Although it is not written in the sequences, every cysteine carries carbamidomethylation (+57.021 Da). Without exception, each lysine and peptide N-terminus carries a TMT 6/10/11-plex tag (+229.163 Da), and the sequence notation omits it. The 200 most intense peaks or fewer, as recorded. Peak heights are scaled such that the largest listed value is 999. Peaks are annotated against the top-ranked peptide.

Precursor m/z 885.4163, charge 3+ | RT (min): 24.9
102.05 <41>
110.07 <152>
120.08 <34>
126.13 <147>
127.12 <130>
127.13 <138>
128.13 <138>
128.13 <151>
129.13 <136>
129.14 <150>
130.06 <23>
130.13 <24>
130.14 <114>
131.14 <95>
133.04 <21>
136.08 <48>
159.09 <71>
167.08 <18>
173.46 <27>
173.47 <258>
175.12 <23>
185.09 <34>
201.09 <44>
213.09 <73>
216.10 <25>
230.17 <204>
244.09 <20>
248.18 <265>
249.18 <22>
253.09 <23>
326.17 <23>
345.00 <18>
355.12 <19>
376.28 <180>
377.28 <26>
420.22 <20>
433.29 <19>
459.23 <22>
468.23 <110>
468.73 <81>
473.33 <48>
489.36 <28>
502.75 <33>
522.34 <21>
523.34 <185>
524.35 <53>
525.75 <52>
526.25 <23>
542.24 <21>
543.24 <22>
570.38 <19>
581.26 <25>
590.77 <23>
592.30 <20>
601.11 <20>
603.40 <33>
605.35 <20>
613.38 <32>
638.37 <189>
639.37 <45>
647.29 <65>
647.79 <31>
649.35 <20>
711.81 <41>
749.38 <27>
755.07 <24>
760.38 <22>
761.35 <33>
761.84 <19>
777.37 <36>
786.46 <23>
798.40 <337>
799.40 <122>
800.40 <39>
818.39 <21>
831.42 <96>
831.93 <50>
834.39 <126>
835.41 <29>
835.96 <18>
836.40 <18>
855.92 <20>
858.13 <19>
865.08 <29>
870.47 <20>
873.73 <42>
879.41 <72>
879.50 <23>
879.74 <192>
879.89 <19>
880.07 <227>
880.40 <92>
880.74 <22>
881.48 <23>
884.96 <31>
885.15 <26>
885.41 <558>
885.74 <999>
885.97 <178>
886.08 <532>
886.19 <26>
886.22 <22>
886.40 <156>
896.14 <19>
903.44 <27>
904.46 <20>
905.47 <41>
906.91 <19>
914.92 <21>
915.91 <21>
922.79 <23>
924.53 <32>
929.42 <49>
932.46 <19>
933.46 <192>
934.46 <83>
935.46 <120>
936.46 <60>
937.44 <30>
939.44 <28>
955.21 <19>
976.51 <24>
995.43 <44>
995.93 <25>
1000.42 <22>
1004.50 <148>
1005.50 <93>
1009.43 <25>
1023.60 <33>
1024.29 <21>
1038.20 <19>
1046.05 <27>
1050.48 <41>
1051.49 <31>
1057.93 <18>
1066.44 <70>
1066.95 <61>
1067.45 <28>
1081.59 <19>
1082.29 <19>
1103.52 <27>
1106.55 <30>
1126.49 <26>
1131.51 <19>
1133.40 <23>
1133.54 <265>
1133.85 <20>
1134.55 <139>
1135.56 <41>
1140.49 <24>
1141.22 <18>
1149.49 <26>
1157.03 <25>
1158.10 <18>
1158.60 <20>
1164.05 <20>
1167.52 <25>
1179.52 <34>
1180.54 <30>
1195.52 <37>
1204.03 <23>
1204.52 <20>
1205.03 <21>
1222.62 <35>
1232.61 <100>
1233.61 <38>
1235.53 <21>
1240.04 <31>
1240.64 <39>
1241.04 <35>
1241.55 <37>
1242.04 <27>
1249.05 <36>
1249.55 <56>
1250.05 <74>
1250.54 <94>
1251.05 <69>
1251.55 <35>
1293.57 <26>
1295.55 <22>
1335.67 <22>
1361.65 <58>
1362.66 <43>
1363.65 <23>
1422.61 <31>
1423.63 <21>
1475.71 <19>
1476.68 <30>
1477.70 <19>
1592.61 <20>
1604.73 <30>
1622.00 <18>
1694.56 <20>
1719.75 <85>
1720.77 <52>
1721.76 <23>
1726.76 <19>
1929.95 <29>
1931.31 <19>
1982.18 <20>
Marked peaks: 376.28 is y1 +K; 523.34 is y2 +F; 638.37 is y3 +D; 798.40 is y4 +C; 935.46 is y5 +H; 468.23 is y5²⁺; 1050.48 is y6 +D; 525.75 is y6²⁺; 1179.52 is y7 +E; 1293.57 is y8 +N; 647.29 is y8²⁺; 1422.61 is y9 +E; 711.81 is y9²⁺; 761.35 is y10²⁺ +V; 939.44 is y14²⁺; 777.37 is b4; 834.39 is b5 +G; 933.46 is b6 +V; 1004.50 is b7 +A; 1133.54 is b8 +E; 1232.61 is b9 +V; 1361.65 is b10 +E; 1475.71 is b11 +N; 1604.73 is b12 +E; 1719.75 is b13 +D; 1066.44 is b16²⁺ +HCD; 459.23 is y5-H2O²⁺; 581.26 is y7-H2O²⁺; 1000.42 is b15-NH3²⁺; 1057.93 is b16-NH3²⁺; 749.38 is a4; 905.47 is a6; 976.51 is a7; 879.41 is p-H2O³⁺; 879.74 is p-NH3³⁺; 885.41 is p³⁺; 201.09 is internal-AE; 216.10 is internal-EN-CO; 244.09 is internal-EN; 253.09 is internal-DH; 102.05 is immonium E; 110.07 is immonium H; 120.08 is immonium F; 133.04 is immonium C(cam); 136.08 is immonium Y; 159.09 is immonium W; 230.17 is tag ion; 126.13 is reporter; 127.12 is reporter; 127.13 is reporter; 128.13 is reporter; 128.13 is reporter; 129.13 is reporter; 129.14 is reporter; 130.13 is reporter; 130.14 is reporter; 131.14 is reporter; 377.28 is y1 13C; 468.73 is y5²⁺ 13C; 524.35 is y2 13C; 526.25 is y6²⁺ 13C; 639.37 is y3 13C; 647.79 is y8²⁺ 13C; 761.84 is y10²⁺ 13C; 799.40 is y4 13C; 800.40 is y4 13C2; 880.07 is p-NH3³⁺ 13C; 880.40 is p-NH3³⁺ 13C2; 880.74 is p-NH3³⁺ 13C3; 885.74 is p³⁺ 13C; 886.08 is p³⁺ 13C2; 934.46 is b6 13C; 936.46 is y5 13C; 1005.50 is b7 13C; 1051.49 is y6 13C; 1066.95 is b16²⁺ 13C; 1067.45 is b16²⁺ 13C2; 1134.55 is b8 13C; 1135.56 is b8 13C2; 1233.61 is b9 13C; 1362.66 is b10 13C
Candidates:
* Q[Ammonia-loss]YSWGVAEVENEDHCDFK (0.35)
Neutral mass: 2653.227 Da

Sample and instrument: The origin of the sample is Thermochaetoides thermophila. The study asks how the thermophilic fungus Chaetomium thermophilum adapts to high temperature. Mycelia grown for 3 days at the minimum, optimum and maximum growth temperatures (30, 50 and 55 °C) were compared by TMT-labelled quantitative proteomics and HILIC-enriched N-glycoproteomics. Sample conditions: strain: CGMCC 3.17990; material: mycelium; medium: CCM medium; time: 3 days growth; temperature: 30, 50 and 55 °C mixed in one TMT set; fraction: 5. Proteins were digested with trypsin. The mass spectrometer used was Q Exactive Plus, with HCD as the fragmentation method.